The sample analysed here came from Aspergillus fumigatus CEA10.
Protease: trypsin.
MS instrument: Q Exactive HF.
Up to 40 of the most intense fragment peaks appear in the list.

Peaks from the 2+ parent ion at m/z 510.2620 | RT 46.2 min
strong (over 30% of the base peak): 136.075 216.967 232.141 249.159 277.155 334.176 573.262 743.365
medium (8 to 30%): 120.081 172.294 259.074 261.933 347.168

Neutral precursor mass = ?
Using (m/z − 1.00728) × 2, the mass is 1018.509 Da.

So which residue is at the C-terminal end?
R = arginine.

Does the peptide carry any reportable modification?
Yes, this peptide has deamidation on N7.

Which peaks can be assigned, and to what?
y2 at 232.141, y3 at 347.168, y5 at 573.262, y7 at 743.365, b2 at 277.155, b3 at 334.176, a2 at 249.159, imm Y at 136.075

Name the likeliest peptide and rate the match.
LYGLPEN[Deamidated]GR
How sure: 99%

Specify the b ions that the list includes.
b2 and b3.

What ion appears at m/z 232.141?
Peak m/z 232.141 -> y2: the last 2 residues (GR), charge 1+.

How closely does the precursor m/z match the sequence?
Theory gives m/z 510.2615; the error is then +1.1 ppm.